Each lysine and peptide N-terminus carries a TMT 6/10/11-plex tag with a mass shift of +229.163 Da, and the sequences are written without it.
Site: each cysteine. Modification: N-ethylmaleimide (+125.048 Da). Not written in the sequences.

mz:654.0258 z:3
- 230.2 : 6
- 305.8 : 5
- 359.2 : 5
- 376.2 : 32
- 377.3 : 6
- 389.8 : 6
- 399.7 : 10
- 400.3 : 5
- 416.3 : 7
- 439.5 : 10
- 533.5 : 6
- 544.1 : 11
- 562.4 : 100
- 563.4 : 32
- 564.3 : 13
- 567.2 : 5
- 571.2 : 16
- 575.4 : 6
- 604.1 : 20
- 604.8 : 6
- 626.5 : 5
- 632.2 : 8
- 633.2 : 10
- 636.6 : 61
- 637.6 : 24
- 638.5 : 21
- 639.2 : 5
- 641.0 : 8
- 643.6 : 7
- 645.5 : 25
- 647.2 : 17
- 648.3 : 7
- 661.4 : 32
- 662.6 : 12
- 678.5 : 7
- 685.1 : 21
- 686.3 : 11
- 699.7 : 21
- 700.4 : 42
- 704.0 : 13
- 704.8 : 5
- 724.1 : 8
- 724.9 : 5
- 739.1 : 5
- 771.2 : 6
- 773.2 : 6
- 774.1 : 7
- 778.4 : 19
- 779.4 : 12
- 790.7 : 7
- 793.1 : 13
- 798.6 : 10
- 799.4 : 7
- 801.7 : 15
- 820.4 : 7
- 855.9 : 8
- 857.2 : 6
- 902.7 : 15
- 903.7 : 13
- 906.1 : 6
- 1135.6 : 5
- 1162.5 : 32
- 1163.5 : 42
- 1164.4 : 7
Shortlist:
- EGPPPAVD[Dehydrated]GMHVWK (prob. 0.85)
- none of these (prob. 0.15)
Chemical formula: C85[13C]8H140N20[15N]2O22S
Monoisotopic mass: 1959.0442 Da
Share of listed intensity explained: 39%
Bonds covered: 8 of 13
Taxon: Mus musculus
What each peak is: [(376.2, "y1"), (377.3, "y1 M+1"), (399.7, "y4++"), (416.3, "b2"), (439.5, "b7++"), (562.4, "y2"), (563.4, "y2 M+1"), (661.4, "y3"), (662.6, "y3 M+1"), (699.7, "b12++"), (778.4, "b6"), (779.4, "b6 M+1"), (793.1, "b13++"), (798.6, "y4"), (801.7, "y13++"), (1162.5, "b10")]

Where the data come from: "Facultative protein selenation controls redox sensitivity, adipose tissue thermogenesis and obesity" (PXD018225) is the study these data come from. The sample comes from Mus musculus. Digested with trypsin. MS2 spectra: CID, acquired on LTQ Orbitrap Velos. MS2 resolution: low (0.5 m/z tolerance).